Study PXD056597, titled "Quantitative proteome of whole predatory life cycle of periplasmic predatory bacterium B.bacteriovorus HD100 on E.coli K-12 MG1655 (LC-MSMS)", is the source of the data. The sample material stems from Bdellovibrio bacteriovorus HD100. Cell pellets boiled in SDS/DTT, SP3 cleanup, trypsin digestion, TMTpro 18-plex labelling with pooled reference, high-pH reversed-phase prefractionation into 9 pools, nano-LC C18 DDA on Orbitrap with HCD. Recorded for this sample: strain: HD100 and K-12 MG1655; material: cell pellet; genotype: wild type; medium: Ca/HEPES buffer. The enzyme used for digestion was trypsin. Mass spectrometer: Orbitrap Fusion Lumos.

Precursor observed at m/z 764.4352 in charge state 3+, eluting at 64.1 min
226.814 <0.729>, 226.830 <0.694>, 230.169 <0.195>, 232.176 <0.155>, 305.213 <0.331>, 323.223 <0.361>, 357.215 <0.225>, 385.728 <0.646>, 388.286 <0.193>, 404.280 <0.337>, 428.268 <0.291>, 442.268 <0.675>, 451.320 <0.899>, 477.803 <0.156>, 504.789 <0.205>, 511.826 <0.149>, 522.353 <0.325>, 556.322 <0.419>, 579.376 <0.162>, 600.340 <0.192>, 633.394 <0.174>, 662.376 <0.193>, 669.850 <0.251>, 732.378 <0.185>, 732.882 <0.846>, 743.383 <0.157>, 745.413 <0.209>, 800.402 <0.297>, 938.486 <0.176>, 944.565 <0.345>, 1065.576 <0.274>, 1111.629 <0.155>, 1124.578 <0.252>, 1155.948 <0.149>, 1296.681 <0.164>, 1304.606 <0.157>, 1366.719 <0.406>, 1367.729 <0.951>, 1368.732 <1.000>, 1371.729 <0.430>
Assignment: (tmtpro)-ASHLGLVEATPEM(ox)IAK(tmtpro)
Conf.: confident
Competing matches: none found
Modifications: a TMTpro tag on the N-terminus, oxidation on M13 and a TMTpro tag on K16
Theoretical neutral mass: 2290.2852 Da
Precursor error: -0.6 ppm
Cleavages seen: 8 of 15
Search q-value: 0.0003
Organism: Bdellovibrio bacteriovorus
Order not shown by the fragments: A1-H3, V7-E8, A9-T10, P11-I14
Identified fragments:
- y1, 451.320
- y2, 522.353
- y6++, 504.789
- b3, 600.340
- b4++, 357.215
- b5++, 385.728
- b6++, 442.268
- b8, 1111.629
- b8++, 556.322
- y6-CH4SO, 944.565
- intact tag, 305.213